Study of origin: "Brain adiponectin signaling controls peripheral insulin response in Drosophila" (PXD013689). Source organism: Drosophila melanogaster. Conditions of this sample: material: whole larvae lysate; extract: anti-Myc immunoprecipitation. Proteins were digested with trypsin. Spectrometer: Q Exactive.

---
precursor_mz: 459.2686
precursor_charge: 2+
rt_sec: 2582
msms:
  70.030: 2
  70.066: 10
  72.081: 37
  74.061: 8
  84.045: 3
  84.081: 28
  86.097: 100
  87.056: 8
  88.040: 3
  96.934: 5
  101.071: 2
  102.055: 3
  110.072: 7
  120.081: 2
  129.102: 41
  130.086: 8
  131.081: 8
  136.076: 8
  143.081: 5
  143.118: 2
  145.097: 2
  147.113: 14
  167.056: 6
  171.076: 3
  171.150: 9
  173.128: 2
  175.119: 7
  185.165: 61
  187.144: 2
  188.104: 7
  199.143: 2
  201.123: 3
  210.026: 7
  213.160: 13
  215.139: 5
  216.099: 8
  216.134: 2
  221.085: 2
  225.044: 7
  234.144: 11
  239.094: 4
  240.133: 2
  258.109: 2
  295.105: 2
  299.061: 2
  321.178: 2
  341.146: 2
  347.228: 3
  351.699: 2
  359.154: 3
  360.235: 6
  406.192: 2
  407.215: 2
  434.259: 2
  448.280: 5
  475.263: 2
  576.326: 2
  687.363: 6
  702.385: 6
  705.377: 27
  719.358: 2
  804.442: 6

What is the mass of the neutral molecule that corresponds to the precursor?
(m/z − 1.00728) × 2 = 916.523 Da.

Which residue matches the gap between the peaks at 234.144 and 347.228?
Spacing 113.084 -> leucine or isoleucine (L/I), residue mass 113.084.

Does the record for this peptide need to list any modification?
No modification to report.

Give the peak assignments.
| m/z | ion |
|---|---|
| 147.11 | y1 |
| 234.14 | y2 |
| 347.23 | y3 |
| 448.28 | y4 |
| 576.33 | y5 |
| 705.38 | y6 |
| 804.44 | y7 |
| 213.16 | b2 |
| 129.10 | y1-H2O |
| 130.09 | y1-NH3 |
| 216.13 | y2-H2O |
| 687.36 | y6-H2O |
| 185.17 | a2 |
| 173.13 | int(LS-CO) |
| 187.14 | int(TL-CO) |
| 201.12 | int(LS) |
| 215.14 | int(TL) |
| 258.11 | int(EQ) |
| 341.15 | int(EQT-H2O) |
| 359.15 | int(EQT) |
| 72.08 | imm V |
| 74.06 | imm T |
| 84.05 | imm E-H2O |
| 84.08 | imm K-NH3 |
| 86.10 | imm L/I |
| 101.07 | imm Q |
| 102.06 | imm E |

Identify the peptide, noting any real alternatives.
LVEQTLSK
How sure: 99%

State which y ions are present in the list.
y1, y2, y3, y4, y5, y6 and y7.

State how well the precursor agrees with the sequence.
The calculated m/z equals 459.2687; accordingly, the error equals -0.3 ppm.

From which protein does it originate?
Protein cueball (cue, Q95RU0), residues 618 to 625.